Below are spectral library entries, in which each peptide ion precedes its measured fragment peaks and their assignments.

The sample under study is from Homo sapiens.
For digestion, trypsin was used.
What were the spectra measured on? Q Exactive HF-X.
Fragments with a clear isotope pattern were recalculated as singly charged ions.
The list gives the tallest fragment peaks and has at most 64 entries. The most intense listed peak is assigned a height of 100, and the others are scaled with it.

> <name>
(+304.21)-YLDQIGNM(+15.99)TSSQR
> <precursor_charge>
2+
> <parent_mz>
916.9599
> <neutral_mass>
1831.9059
m/z (Th)|Relative|Annotation
175.119|17|y1
209.264|4|
230.170|17|
232.177|3|
286.151|3|y2-NH3
305.214|15|tag ion
373.183|4|y3-NH3
388.288|5|
390.210|3|y3
440.283|14|a1
451.320|6|
468.278|27|b1
477.242|16|y4
548.373|23|
561.264|5|y5-NH3
578.290|8|y5
581.363|10|b2
586.258|12|
619.410|4|
661.326|4|y6-CH4SO
696.389|33|b3
773.400|5|
774.404|8|
796.455|4|a4
824.449|21|b4
832.391|18|y8-CH4SO
896.388|3|y8
909.537|4|a5
937.532|12|b5
942.494|4|
945.476|9|y9-CH4SO
994.555|4|b6
1041.565|4|
1055.523|4|
1056.509|10|
1063.576|3|
1073.534|49|y10-CH4SO
1080.602|5|a7
1108.596|5|b7
1137.533|7|y10
1188.562|14|y11-CH4SO
1213.647|4|
1284.686|6|
1301.646|16|y12-CH4SO
1464.706|5|
1536.745|5|
1539.752|7|
1590.757|9|
1595.773|23|
1607.780|84|
1613.797|87|
1636.777|6|
1642.793|3|
1659.772|6|
1671.775|7|
1676.932|4|
1677.795|9|
1697.881|10|
1724.890|6|
1750.895|10|
1768.916|100|
1817.891|4|
1832.914|16|precursor
1833.053|6|
Certainty: very high

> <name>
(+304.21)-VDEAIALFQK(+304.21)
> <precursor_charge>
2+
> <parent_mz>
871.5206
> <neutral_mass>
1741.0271
m/z (Th)|Relative|Annotation
110.072|8|
120.081|14|imm F
136.076|4|
173.150|4|
175.119|12|
179.170|4|
185.129|5|int. AI
230.170|39|
232.177|8|
233.180|15|
248.194|4|
305.214|40|tag ion
316.114|9|int. DEA
323.225|11|
376.288|23|a1
388.289|16|
404.283|43|b1
407.233|4|
407.266|4|
416.740|3|
429.198|4|int. DEAI
434.258|14|
450.231|4|
451.320|62|y1
500.235|8|
519.311|56|b2
561.369|5|y2-H2O
562.352|12|y2-NH3
565.310|5|
579.380|36|y2
620.359|11|a3
648.354|53|b3
678.395|5|
681.405|4|
691.395|14|a4
719.391|95|b4
726.448|57|y3
755.451|6|
775.395|13|
804.481|17|
833.479|11|
839.532|35|y4
875.518|4|a6
883.500|11|
903.512|100|b6
910.570|42|y5
988.602|4|a7
1016.596|52|b7
1023.653|13|y6
1094.691|7|y7
1135.672|4|a8
1163.664|15|b8
1223.733|7|y8
1291.724|7|b9
1338.750|8|y9
1509.857|4|
1568.891|6|
1580.899|26|
1585.913|44|
1663.943|68|
1742.037|43|precursor
2114.199|24|
2386.312|18|
2391.326|12|
Certainty: very high

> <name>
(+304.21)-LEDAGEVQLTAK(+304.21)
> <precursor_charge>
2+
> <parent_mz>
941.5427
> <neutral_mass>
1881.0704
m/z (Th)|Relative|Annotation
110.072|7|
138.055|6|
173.150|5|
175.119|14|
179.170|6|
187.071|5|int. DA
209.924|5|
228.134|6|int. VQ
230.170|48|
232.177|13|
233.180|16|
248.194|4|
305.214|44|tag ion
323.225|14|
325.187|5|
388.288|14|
390.304|24|a1
418.299|52|b1
419.259|6|
433.274|9|
451.321|79|y1
462.301|10|
519.348|5|a2
522.358|50|y2
547.342|27|b2
615.362|5|
623.406|59|y3
662.369|83|b3
705.410|5|a4
733.406|29|b4
736.490|37|y4
790.427|21|b5
847.522|11|y5-NH3
864.548|26|y5
891.475|17|a6
919.470|94|b6
963.617|24|y6
990.544|9|a7
1018.539|55|b7
1035.565|7|
1118.606|7|a8
1128.580|5|b8-H2O
1146.598|58|b8
1149.682|15|y8
1220.721|21|y9
1259.682|29|b9
1335.749|8|y10
1342.717|13|b10-H2O
1360.730|15|b10
1413.756|9|b11-H2O
1431.764|6|b11
1464.785|11|y11
1466.729|9|
1577.873|6|
1649.911|6|
1652.911|7|
1692.818|10|
1703.922|19|
1708.938|9|
1719.963|5|
1720.945|56|
1724.955|77|
1864.063|15|
1882.080|100|precursor
Certainty: very high

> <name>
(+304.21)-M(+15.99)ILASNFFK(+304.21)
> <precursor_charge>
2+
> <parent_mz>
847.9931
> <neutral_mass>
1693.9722
m/z (Th)|Relative|Annotation
110.072|60|
120.081|20|imm F
136.076|35|
175.119|17|
183.149|31|
186.124|6|
211.144|12|
230.170|26|
232.177|7|
233.180|11|
235.119|7|
288.203|6|
292.130|7|
293.114|4|
300.444|7|
305.214|27|tag ion
323.225|55|
326.217|9|
348.258|5|
350.135|7|
374.208|6|
388.289|9|
390.304|4|
404.284|8|
418.300|12|
420.242|5|
434.258|7|
447.326|7|
451.320|69|y1
452.251|7|b1
501.337|4|b2-CH4SO
522.358|5|
548.373|7|
564.406|5|
565.337|4|b2
580.363|9|
581.332|4|
598.390|8|y2
604.364|10|
614.420|8|b3-CH4SO
685.459|5|b4-CH4SO
717.451|9|
750.468|6|
759.640|4|
807.478|6|
936.489|5|
946.532|7|y5
1017.570|7|y6
1033.601|5|b7-CH4SO
1076.569|7|
1130.652|7|y7
1191.643|6|
1258.674|15|
1276.682|12|
1288.714|4|
1308.754|6|
1444.772|15|
1469.843|26|
1473.847|9|
1475.865|20|
1533.849|4|
1534.839|7|
1538.849|12|
1630.987|100|
Certainty: very high

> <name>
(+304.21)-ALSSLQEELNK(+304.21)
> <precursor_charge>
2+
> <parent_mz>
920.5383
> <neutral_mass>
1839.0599
m/z (Th)|Relative|Annotation
110.072|22|
120.081|7|
136.076|10|
138.055|20|
175.119|27|
230.170|61|
232.177|14|
233.180|21|
248.194|7|
305.214|77|tag ion
323.225|32|
348.256|14|a1
376.251|42|b1
376.288|15|
388.289|34|
404.283|33|
418.298|16|
420.242|7|
449.308|8|
451.320|100|y1
489.279|58|
489.336|21|b2
551.355|7|
562.350|10|
564.404|16|
565.365|31|y2
576.368|22|b3
579.379|8|
619.302|25|
652.340|7|
653.345|8|
663.401|15|b4
666.379|50|
678.448|12|y3
720.494|14|
776.482|16|b5
807.488|9|y4
892.476|7|
905.545|9|
937.536|8|
1033.585|13|b7
1061.545|13|
1064.591|8|y6
1131.708|27|
1132.583|14|
1157.687|11|
1163.633|25|
1245.666|8|
1265.712|8|
1275.710|9|b9
1352.732|8|
1373.725|7|
1390.750|7|
1636.941|18|
1662.909|22|
1666.910|8|
1667.928|19|
1669.921|7|
1678.952|12|
1680.930|18|
1683.956|21|
1685.940|19|
1798.085|17|
1823.039|67|
Certainty: very high